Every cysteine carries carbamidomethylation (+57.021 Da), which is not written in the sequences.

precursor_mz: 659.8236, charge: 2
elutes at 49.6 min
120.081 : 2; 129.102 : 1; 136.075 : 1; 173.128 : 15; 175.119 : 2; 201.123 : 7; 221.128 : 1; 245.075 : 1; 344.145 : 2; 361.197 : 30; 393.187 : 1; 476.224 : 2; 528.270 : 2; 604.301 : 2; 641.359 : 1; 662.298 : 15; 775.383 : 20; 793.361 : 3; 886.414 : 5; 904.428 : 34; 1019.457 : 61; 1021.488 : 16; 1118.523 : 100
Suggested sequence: TVVDEIWDWR - confident, 99%
Elemental formula: C61H87N15O18; Backbone bonds with an ion: 8 of 9; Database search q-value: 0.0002; Source protein: Heat shock protein 90 (PPAR00522_LOCUS21961, A0A7S0YTP6); Position in protein: 168-177; Observed mass: 1317.633 Da
Explained peaks: a2 173.13; y1 175.12; b2 201.12; internal-DE 245.08; internal-VDE 344.15; y2 361.20; y3 476.22; y4 662.30; y5 775.38; y6-H2O 886.41; y6 904.43; y7 1019.46; y8 1118.52

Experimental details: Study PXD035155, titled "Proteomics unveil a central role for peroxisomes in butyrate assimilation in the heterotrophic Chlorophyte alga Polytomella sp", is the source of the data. Species sampled: Polytomella sp. SAG 198.80. Sample conditions: strain: SAG 198.80; material: cells; medium: HBP medium with butyrate (1 gC/L); time: exponential growth phase. Protease: trypsin. Data acquired on Q Exactive HF.